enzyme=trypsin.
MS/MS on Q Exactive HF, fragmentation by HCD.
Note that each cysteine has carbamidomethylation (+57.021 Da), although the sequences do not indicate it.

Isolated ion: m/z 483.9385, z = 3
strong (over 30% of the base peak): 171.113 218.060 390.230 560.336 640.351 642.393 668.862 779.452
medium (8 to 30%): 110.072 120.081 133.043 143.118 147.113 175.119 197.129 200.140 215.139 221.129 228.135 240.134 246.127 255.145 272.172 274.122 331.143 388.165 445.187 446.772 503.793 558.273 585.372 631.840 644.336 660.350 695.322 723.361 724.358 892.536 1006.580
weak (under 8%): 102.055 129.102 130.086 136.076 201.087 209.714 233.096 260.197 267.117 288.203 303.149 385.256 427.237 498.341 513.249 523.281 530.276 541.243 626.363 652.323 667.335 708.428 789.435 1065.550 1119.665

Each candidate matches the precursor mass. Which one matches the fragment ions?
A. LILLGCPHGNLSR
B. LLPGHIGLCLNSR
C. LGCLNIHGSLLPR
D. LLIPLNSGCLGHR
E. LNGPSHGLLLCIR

(C)

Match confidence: firm, 99%
What each peak is:
668.862 y12(2+)
779.452 y7
642.393 y6
390.230 y7(2+)
640.351 y11(2+)
218.060 int(GC)
171.113 b2
560.336 y10(2+)
133.043 imm(C(cam))
143.118 a2
272.172 y2
110.072 imm(H)
503.793 y9(2+)
1006.580 y9
892.536 y8
331.143 b3
388.165 int(CLN)
246.127 int(CL-CO)
228.135 int(LN)
660.350 y12-NH3(2+)
585.372 y5
445.187 int(GCLN)
255.145 y2-NH3
446.772 y8(2+)
175.119 y1
274.122 int(CL)
558.273 b5
631.840 y11-NH3(2+)
200.140 int(LN-CO)
385.256 y3
1119.665 y10
530.276 a5
1065.550 b10
427.237 y11(3+)
541.243 b5-NH3
498.341 y4
303.149 a3